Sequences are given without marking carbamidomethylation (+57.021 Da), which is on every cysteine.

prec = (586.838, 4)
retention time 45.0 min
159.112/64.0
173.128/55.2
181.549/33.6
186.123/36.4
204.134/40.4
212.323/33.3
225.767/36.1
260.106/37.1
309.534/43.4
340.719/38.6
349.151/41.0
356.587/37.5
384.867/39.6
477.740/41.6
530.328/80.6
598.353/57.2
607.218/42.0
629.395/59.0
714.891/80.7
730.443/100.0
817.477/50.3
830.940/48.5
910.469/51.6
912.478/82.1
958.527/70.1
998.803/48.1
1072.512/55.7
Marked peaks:
204.134 → y2
159.112 → y3^2
530.328 → y5
629.395 → y6
730.443 → y7
817.477 → y8
598.353 → b6
958.527 → b9
714.891 → b13^2
186.123 → y2-H2O
Proposed peptide: KAVEGLFNVKVENVSTVNVLGK, probability 0.90
Molecular formula: C105H178N28O32
Calculated monoisotopic mass: 2343.3162 Da
Bond coverage: 9 of 21
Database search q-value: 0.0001
Neutral mass: 2343.323 Da
Residues whose order the peaks leave open: K1-L6, F7-V9, K10-N13, N18-V19, G21-K22

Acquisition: Digestion of the proteins employed trypsin. Instrument: Orbitrap Fusion Lumos, HCD.